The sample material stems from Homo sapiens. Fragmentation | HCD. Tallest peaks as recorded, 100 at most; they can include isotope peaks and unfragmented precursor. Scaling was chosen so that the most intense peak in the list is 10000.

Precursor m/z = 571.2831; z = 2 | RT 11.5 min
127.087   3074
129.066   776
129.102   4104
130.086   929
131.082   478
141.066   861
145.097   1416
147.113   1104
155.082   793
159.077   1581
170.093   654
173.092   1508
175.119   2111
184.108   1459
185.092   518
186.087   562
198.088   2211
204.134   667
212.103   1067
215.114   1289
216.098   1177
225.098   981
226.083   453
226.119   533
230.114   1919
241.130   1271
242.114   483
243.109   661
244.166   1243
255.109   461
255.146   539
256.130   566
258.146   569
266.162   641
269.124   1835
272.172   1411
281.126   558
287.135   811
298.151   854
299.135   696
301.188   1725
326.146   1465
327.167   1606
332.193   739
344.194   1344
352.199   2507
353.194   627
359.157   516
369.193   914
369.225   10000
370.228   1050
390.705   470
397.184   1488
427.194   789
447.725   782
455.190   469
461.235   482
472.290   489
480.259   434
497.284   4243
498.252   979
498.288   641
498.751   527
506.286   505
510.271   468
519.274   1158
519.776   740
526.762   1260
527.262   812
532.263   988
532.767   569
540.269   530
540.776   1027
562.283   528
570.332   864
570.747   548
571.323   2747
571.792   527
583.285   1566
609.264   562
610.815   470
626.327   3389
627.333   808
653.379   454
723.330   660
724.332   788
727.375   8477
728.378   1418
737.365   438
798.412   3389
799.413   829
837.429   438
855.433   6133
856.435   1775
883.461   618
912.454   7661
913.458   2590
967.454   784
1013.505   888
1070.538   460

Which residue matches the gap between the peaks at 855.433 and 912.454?
With a residue mass of 57.021, glycine (G) matches the gap of 57.021.

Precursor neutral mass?
From (m/z − 1.00728) × 2 we get 1140.552 Da.

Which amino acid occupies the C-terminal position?
Residue: arginine (R).

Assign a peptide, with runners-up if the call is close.
AGTGGATEQPPR
Probability correct: 0.99
Not ruled out: -

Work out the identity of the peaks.
129.066 (b(2)+), 131.082 (int. GT-CO), 141.066 (int. GT-H2O), 145.097 (int. AT-CO), 155.082 (int. AT-H2O), 159.077 (int. GT), 173.092 (int. AT), 175.119 (y(1)+), 186.087 (int. GGA), 198.088 (int. GTG-H2O), 212.103 (b(3)-H2O+), 216.098 (int. GTG), 226.119 (int. QP), 230.114 (b(3)+), 255.146 (y(2)-NH3+), 269.124 (b(4)-H2O+), 272.172 (y(2)+), 287.135 (b(4)+), 326.146 (b(5)-H2O+), 352.199 (y(3)-NH3+), 359.157 (int. TEQ), 369.225 (y(3)+), 370.228 (y(3)+ M+1), 390.705 (y(7)-H2O++), 397.184 (b(6)-H2O+), 447.725 (y(9)-H2O++), 480.259 (y(4)-NH3+), 497.284 (y(4)+), 498.252 (y(10)-H2O++), 498.288 (y(4)+ M+1), 498.751 (y(10)-H2O++ M+1), 526.762 (y(11)-H2O++), 527.262 (y(11)-H2O++ M+1), 562.283 (precursor-H2O++), 626.327 (y(5)+), 627.333 (y(5)+ M+1), 727.375 (y(6)+), 728.378 (y(6)+ M+1), 798.412 (y(7)+), 799.413 (y(7)+ M+1), 837.429 (y(8)-H2O+), 855.433 (y(8)+), 856.435 (y(8)+ M+1), 912.454 (y(9)+), 913.458 (y(9)+ M+1), 967.454 (b(11)+), 1013.505 (y(10)+)